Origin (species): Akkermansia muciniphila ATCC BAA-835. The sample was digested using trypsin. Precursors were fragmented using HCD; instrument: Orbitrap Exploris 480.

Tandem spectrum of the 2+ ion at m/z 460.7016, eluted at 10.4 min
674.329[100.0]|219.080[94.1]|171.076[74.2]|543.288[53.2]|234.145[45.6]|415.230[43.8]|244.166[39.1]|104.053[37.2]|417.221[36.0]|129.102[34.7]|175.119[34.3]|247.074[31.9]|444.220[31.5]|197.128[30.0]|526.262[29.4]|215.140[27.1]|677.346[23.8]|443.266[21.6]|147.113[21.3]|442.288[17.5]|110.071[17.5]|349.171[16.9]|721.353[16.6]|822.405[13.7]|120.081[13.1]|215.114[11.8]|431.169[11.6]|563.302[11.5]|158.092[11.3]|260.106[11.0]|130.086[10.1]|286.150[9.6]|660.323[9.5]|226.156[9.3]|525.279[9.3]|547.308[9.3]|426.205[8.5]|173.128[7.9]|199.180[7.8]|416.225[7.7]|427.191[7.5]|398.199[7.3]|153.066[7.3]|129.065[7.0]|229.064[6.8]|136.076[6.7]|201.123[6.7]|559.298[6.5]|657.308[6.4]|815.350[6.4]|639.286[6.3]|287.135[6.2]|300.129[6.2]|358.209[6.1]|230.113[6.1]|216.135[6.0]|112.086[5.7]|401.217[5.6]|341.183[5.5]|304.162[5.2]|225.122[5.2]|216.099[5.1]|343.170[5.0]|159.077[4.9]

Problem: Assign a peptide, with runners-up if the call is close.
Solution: DMMQGNPK 99%

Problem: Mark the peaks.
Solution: 674.33 -> y6, 219.08 -> a2, 543.29 -> y5, 415.23 -> y4, 244.17 -> y2, 104.05 -> imm M, 129.10 -> y1-H2O, 247.07 -> b2, 526.26 -> y5-NH3, 147.11 -> y1, 431.17 -> internal MQGN, 260.11 -> internal MQ, 130.09 -> y1-NH3, 226.16 -> y2-H2O, 398.20 -> y4-NH3, 229.06 -> b2-H2O, 657.31 -> y6-NH3, 300.13 -> internal QGN, 358.21 -> y3, 341.18 -> y3-NH3